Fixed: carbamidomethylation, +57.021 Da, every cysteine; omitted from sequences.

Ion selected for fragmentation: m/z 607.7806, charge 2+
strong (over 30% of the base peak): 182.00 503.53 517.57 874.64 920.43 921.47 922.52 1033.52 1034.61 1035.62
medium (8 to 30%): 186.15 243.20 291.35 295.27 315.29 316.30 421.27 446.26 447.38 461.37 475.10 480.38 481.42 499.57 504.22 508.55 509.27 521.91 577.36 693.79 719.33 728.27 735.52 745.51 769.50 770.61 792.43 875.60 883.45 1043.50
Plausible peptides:
1) ATCLCEGKIY (secure, 99%)
PTMs: only the fixed ones
Elemental formula: C51H83N13O17S2
Calculated monoisotopic mass: 1213.5471 Da
Share of listed intensity explained: 31%
Bonds covered: 6 of 9
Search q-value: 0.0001
Precursor neutral mass: 1213.547 Da
Assignments: 182.00 = y1; 295.27 = y2; 315.29 = b3-H2O; 446.26 = b4; 480.38 = y4; 517.57 = b9++; 521.91 = y8++; 769.50 = y6; 792.43 = b7; 920.43 = b8; 1033.52 = b9

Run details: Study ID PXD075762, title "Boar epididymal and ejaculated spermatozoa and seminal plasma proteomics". Organism of origin: Sus scrofa domesticus. Sample conditions: strain: Pietrain; material: epididymal spermatozoa; health: mature fertile; fraction: gel band 14; extract: SDS extraction, SDS-PAGE in-gel tryptic digest. Digestion protease: trypsin. Spectra were recorded on LTQ Orbitrap Velos using CID fragmentation. Low-resolution MS/MS; allow 0.5 m/z on fragment masses.